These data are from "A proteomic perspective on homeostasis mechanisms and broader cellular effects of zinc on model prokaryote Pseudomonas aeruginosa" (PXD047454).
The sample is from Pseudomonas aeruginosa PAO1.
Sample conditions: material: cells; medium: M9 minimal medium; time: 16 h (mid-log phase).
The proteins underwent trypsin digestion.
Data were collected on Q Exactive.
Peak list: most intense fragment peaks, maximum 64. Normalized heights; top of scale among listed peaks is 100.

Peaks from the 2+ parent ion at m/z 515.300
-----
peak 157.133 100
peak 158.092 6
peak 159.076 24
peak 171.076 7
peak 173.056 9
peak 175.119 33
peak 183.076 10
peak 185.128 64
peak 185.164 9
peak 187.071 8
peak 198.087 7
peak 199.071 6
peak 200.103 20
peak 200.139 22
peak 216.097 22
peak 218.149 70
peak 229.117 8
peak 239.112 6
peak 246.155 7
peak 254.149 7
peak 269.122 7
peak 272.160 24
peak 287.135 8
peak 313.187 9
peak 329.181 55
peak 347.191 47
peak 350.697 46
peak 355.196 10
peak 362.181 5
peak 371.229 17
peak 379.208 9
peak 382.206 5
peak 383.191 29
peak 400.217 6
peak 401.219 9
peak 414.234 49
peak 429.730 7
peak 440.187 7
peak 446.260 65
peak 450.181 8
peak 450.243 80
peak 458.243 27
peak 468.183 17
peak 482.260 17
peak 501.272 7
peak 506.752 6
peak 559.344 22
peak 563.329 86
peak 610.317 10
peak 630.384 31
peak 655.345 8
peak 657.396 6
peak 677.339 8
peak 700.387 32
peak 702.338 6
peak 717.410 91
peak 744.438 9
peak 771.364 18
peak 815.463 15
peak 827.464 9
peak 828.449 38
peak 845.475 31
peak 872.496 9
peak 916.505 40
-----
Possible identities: {"LAQSALVEAK": "almost certain"}
Modified residues: none
Chemical formula: C45H80N12O15
Matched intensity: 73%
Cleavages seen: 8 of 9
Taxon: Pseudomonas aeruginosa
Fragment ions: y(2) 218.149 | y(3) 347.191 | y(4) 446.260 | y(5) 559.344 | y(6) 630.384 | y(7) 717.410 | y(8) 845.475 | y(9) 916.505 | b(2) 185.128 | b(3) 313.187 | b(4) 400.217 | y(2)-H2O 200.139 | y(3)-H2O 329.181 | y(7)-NH3 700.387 | y(7)-NH3²⁺ 350.697 | y(8)-H2O 827.464 | y(8)-NH3 828.449 | y(8)-H2O²⁺ 414.234 | y(9)-NH3²⁺ 450.243 | b(4)-H2O 382.206 | b(4)-NH3 383.191 | a(2) 157.133 | SA internal 159.076 | QS-H2O internal 198.087 | AQ internal 200.103 | QS internal 216.097 | VE internal 229.117 | SAL-H2O internal 254.149 | AQS-H2O internal 269.122 | SAL internal 272.160 | AQS internal 287.135 | SALV internal 371.229